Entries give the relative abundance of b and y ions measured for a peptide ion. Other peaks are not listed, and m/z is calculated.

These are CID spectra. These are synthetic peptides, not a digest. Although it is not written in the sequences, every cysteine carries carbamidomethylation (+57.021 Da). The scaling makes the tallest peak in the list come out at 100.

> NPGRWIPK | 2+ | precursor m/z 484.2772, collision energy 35
```text
147.113; 3 <y1>
212.103; 1 <b2>
244.166; 46 <y2>
350.219; 3 <y5²⁺>
357.250; 2 <y3>
362.698; 4 <b6²⁺>
378.729; 5 <y6²⁺>
411.224; 8 <b7²⁺>
425.226; 3 <b4>
427.256; 36 <y7²⁺>
543.329; 1 <y4>
611.305; 4 <b5>
724.389; 100 <b6>
756.452; 4 <y6>
821.442; 1 <b7>
853.504; 2 <y7>
```

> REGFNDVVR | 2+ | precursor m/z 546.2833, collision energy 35
```text
175.119; 18 <y1>
274.187; 2 <y2>
286.151; 4 <b2>
360.159; 3 <b6²⁺>
373.256; 82 <y3>
459.227; 1 <b8²⁺>
488.283; 2 <y4>
490.241; 3 <b4>
602.326; 1 <y5>
604.284; 3 <b5>
719.311; 100 <b6>
749.394; 2 <y6>
806.416; 15 <y7>
818.379; 21 <b7>
917.448; 33 <b8>
935.458; 13 <y8>
```

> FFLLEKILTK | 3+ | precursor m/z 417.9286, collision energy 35
```text
248.160; 1 <y2>
295.144; 11 <b2>
361.245; 4 <y3>
366.237; 1 <y6²⁺>
408.228; 2 <b3>
422.779; 2 <y7²⁺>
474.329; 3 <y4>
479.321; 100 <y8²⁺>
553.336; 46 <b9²⁺>
602.424; 2 <y5>
731.466; 4 <y6>
```

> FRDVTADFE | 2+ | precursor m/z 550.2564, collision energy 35
```text
295.129; 50 <y2>
304.177; 4 <b2>
403.196; 6 <b7²⁺>
410.156; 15 <y3>
419.204; 4 <b3>
476.722; 100 <y8²⁺>
481.193; 36 <y4>
518.272; 37 <b4>
582.241; 13 <y5>
619.320; 23 <b5>
681.309; 2 <y6>
690.357; 40 <b6>
796.336; 4 <y7>
805.384; 91 <b7>
952.437; 98 <y8>
```

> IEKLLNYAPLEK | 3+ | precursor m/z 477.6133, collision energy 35
```text
242.660; 3 <b4²⁺>
243.134; 12 <b2>
243.650; 8 <y4²⁺>
276.155; 3 <y2>
279.168; 2 <y5²⁺>
356.224; 3 <b6²⁺>
360.700; 5 <y6²⁺>
371.229; 1 <b3>
389.239; 2 <y3>
417.721; 3 <y7²⁺>
437.755; 10 <b7²⁺>
484.313; 2 <b4>
486.292; 58 <y4>
530.805; 1 <y9²⁺>
557.329; 28 <y5>
594.853; 70 <y10²⁺>
597.397; 7 <b5>
642.864; 4 <b11²⁺>
659.374; 100 <y11²⁺>
711.440; 5 <b6>
720.393; 15 <y6>
834.436; 2 <y7>
874.503; 3 <b7>
945.540; 2 <b8>
1060.604; 1 <y9>
```

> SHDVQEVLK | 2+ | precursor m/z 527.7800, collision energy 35
```text
225.098; 35 <b2>
260.197; 4 <y2>
340.125; 12 <b3>
359.265; 5 <y3>
398.185; 2 <b7²⁺>
439.194; 6 <b4>
484.264; 27 <y8²⁺>
488.308; 4 <y4>
567.252; 3 <b5>
616.366; 10 <y5>
696.295; 8 <b6>
715.435; 22 <y6>
795.363; 13 <b7>
830.462; 100 <y7>
908.447; 15 <b8>
```

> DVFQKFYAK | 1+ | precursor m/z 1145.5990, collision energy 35
```text
362.171; 5 <b3>
381.213; 2 <y3>
490.230; 15 <b4>
528.282; 22 <y4>
618.325; 15 <b5>
656.377; 22 <y5>
765.393; 100 <b6>
784.435; 9 <y6>
928.456; 68 <b7>
931.504; 21 <y7>
999.493; 66 <b8>
1030.572; 34 <y8>
```

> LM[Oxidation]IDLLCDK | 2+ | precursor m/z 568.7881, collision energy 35
```text
261.127; 21 <b2>
262.140; 4 <y2>
374.211; 8 <b3>
422.170; 13 <y3>
489.238; 11 <b4>
512.246; 10 <y8²⁺>
535.254; 15 <y4>
602.322; 9 <b5>
648.339; 13 <y5>
715.406; 6 <b6>
763.365; 36 <y6>
875.437; 4 <b7>
876.450; 100 <y7>
990.463; 11 <b8>
1023.485; 5 <y8>
```

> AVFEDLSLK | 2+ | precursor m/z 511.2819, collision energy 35
```text
171.113; 16 <b2>
260.197; 1 <y2>
318.181; 4 <b3>
347.229; 6 <y3>
426.229; 69 <y7²⁺>
447.224; 3 <b4>
460.313; 2 <y4>
475.763; 3 <y8²⁺>
562.251; 2 <b5>
575.340; 9 <y5>
675.335; 4 <b6>
704.383; 15 <y6>
762.367; 1 <b7>
851.451; 100 <y7>
```

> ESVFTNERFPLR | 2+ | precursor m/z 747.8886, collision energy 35
```text
288.203; 1 <y2>
316.150; 3 <b3>
385.256; 22 <y3>
409.238; 1 <y6²⁺>
466.259; 3 <y7²⁺>
516.783; 4 <y8²⁺>
532.324; 37 <y4>
564.266; 2 <b5>
590.317; 8 <y9²⁺>
639.851; 7 <y10²⁺>
660.833; 3 <b11²⁺>
678.309; 1 <b6>
683.367; 100 <y11²⁺>
688.425; 30 <y5>
807.352; 3 <b7>
817.468; 3 <y6>
931.511; 2 <y7>
963.453; 17 <b8>
1032.558; 3 <y8>
1110.521; 14 <b9>
1179.627; 2 <y9>
1320.658; 31 <b11>
```

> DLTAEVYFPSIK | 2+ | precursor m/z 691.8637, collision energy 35
```text
229.118; 3 <b2>
260.197; 1 <y2>
330.166; 8 <b3>
347.229; 3 <y3>
401.203; 8 <b4>
444.282; 85 <y4>
530.246; 25 <b5>
577.808; 20 <y10²⁺>
591.350; 87 <y5>
629.314; 54 <b6>
754.413; 100 <y6>
792.377; 60 <b7>
853.482; 57 <y7>
939.446; 65 <b8>
982.524; 43 <y8>
1036.499; 4 <b9>
1053.562; 27 <y9>
1123.531; 2 <b10>
1154.609; 16 <y10>
1236.615; 15 <b11>
```

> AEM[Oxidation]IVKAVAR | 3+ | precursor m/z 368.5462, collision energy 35
```text
173.116; 10 <y3²⁺>
201.087; 10 <b2>
208.634; 1 <y4²⁺>
246.156; 7 <y2>
272.682; 11 <y5²⁺>
322.216; 4 <y6²⁺>
345.224; 11 <y3>
348.122; 3 <b3>
378.758; 8 <y7²⁺>
380.207; 1 <b7²⁺>
416.262; 20 <y4>
452.276; 100 <y8²⁺>
461.206; 4 <b4>
516.797; 34 <y9²⁺>
544.357; 2 <y5>
560.275; 9 <b5>
759.407; 1 <b7>
```

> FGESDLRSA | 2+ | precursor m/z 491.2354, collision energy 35
```text
177.087; 20 <y2>
205.097; 46 <b2>
333.188; 35 <y3>
334.140; 46 <b3>
389.190; 18 <y7²⁺>
403.196; 12 <b7²⁺>
417.701; 2 <y8²⁺>
421.172; 15 <b4>
446.272; 89 <y4>
536.199; 29 <b5>
561.299; 32 <y5>
648.331; 100 <y6>
649.283; 31 <b6>
777.374; 46 <y7>
805.384; 22 <b7>
834.395; 34 <y8>
```